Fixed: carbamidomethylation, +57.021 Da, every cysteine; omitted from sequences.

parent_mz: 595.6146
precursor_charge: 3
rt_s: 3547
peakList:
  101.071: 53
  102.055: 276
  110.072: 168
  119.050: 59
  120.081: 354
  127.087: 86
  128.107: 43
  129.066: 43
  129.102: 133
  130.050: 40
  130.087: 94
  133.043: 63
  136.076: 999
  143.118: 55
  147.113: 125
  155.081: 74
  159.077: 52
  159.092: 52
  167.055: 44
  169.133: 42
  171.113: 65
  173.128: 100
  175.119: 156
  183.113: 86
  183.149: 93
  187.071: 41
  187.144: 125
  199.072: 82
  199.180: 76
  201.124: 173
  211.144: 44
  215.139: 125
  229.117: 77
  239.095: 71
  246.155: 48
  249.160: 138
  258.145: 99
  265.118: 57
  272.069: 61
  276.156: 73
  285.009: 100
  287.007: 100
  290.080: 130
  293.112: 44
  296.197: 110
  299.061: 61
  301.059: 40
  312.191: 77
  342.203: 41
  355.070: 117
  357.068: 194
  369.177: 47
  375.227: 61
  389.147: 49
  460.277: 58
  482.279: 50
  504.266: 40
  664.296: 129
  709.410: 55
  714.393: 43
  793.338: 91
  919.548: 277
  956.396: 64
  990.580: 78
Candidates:
  VTLLDASEYECEVEK 0.99
Elemental formula: C76H121N17O30S | Theoretical neutral mass: 1783.8186 Da | Mass error: +1.9 ppm | Bond coverage: 8 of 14 | Source protein: Band 4.1-like protein 1 (Epb41l1, Q9Z2H5) | Residues: 101-115 | Species: Mus musculus | Precursor neutral mass: 1783.822 Da
Peak identities:
102.055	E immonium
129.102	y1-H2O
130.087	y1-NH3
133.043	C(cam) immonium
136.076	Y immonium
147.113	y1
173.128	a2
183.113	b2-H2O
201.124	b2
258.145	y2-H2O
276.156	y2
296.197	b3-H2O
342.203	internal-LLD
375.227	y3
389.147	internal-CEV
504.266	y4
664.296	y5
793.338	y6
956.396	y7

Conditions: The biological source of the sample is Mus musculus. Recorded for this sample: strain: C57BL/6J; material: hippocampus; time: 7 days after status epilepticus induction. Digestion: trypsin. Spectrometer: Q Exactive.